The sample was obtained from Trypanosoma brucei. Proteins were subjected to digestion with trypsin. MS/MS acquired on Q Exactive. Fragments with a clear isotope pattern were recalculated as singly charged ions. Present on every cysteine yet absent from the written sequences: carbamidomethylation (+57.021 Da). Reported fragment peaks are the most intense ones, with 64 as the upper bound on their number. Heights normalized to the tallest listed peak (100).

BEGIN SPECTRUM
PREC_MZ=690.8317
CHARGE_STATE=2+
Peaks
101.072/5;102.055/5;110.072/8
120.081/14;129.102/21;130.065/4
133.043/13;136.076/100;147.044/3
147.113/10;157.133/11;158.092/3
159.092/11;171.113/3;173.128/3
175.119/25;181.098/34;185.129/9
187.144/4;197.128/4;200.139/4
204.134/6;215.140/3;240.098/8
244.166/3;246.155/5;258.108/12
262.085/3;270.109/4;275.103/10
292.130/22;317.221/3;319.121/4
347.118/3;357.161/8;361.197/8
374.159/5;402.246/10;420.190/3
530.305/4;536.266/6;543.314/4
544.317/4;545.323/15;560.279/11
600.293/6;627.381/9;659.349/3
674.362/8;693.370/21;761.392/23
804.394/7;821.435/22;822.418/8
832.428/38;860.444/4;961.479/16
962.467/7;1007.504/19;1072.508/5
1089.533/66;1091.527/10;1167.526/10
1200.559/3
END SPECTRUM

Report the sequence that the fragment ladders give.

With a charge of 2+, the precursor at m/z 690.8317 amounts to 1379.649 Da as a neutral molecule.

y ions: C-terminus first, starting mass water plus a proton (19.018):
y1 175.119: +156.101 = R
y2 361.197: +186.078 = W
y4 545.323: +184.126 = maybe A + L/I; order not shown
y5 674.362: +129.039 = E
y6 761.392: +87.030 = S
y7 832.428: +71.036 = A
y8 961.479: +129.051 = E
y9 1089.533: +128.054 = Q
Last y ion to MH+: 291.12 = maybe Q + Y; order not shown

We read the b series from the N-terminus, starting from a proton (1.007):
b2 292.130: +291.123 = maybe Q + Y; order not shown
b3 420.190: +128.060 = Q

From these steps alone: [gap 291.123]QEASE[gap 184.126]WR.

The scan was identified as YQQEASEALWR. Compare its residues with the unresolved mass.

- YQ: calculated 291.122, observed 291.123
- AL: calculated 184.121, observed 184.126
Total: 1379.647 Da calculated, 1379.649 Da from the precursor.

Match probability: 99%
Fragment ions: imm. Q = 101.072 | imm. E = 102.055 | imm. Y = 136.076 | int. AL-CO = 157.133 | y1-NH3+ = 158.092 | imm. W = 159.092 | y1+ = 175.119 | int. AL = 185.129 | int. QE-H2O = 240.098 | int. QE = 258.108 | b2-NH3+ = 275.103 | b2+ = 292.130 | y2+ = 361.197 | b3+ = 420.190 | y9-H2O++ = 536.266 | y4+ = 545.323 | y10-H2O++ = 600.293 | y5+ = 674.362 | y6+ = 761.392 | y7+ = 832.428 | y8+ = 961.479 | y9-NH3+ = 1072.508 | y9+ = 1089.533 | y10-NH3+ = 1200.559